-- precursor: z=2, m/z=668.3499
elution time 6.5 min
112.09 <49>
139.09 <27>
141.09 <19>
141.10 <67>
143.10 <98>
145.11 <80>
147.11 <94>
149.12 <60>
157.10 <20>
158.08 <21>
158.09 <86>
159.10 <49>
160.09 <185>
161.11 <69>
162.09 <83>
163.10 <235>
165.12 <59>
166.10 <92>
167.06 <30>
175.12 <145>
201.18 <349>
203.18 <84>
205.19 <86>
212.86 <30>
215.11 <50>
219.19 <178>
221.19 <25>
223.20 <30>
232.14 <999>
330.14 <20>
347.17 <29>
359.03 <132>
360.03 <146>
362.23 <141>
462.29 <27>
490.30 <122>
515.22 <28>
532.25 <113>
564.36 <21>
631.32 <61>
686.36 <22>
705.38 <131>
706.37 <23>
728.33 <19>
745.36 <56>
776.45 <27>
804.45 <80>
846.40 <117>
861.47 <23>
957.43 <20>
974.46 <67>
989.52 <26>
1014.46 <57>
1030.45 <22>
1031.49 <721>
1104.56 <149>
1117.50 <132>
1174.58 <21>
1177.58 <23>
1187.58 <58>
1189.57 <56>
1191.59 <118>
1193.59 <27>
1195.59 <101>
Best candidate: [+304.2054]-GQTNVGQDGR
Confidence: confident
Calculated mass: 1334.6845 Da; Precursor error: +0.5 ppm; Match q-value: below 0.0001; Source protein: Vacuolar protein sorting-associated protein 53 homolog (A0A3Q1F8U7); Protein positions: 85-94; Stretches of unproven order: none
Explained peaks: 112.09 -> imm(R-NH3), 158.09 -> y1-NH3, 175.12 -> y1, 215.11 -> y2-NH3, 232.14 -> y2, 330.14 -> y3-NH3, 347.17 -> y3, 362.23 -> b1, 462.29 -> a2, 490.30 -> b2, 515.22 -> y5-NH3, 532.25 -> y5, 631.32 -> y6, 705.38 -> b4, 728.33 -> y7-NH3, 745.36 -> y7, 776.45 -> a5, 804.45 -> b5, 846.40 -> y8, 861.47 -> b6, 957.43 -> y9-NH3, 974.46 -> y9, 989.52 -> b7, 1104.56 -> b8

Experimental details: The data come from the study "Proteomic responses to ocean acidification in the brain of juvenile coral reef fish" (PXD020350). Organism of origin: Acanthochromis polyacanthus. The sample: material: whole brain; time: juvenile, 5 weeks old; extract: protein, tryptic peptides, SCX fractionated; mixed channels: control and elevated CO2 (short-term, long-term, inter-generational) for sensitive and tolerant parental phenotypes. Proteolysis was carried out with trypsin. The peptides were measured on Q Exactive HF.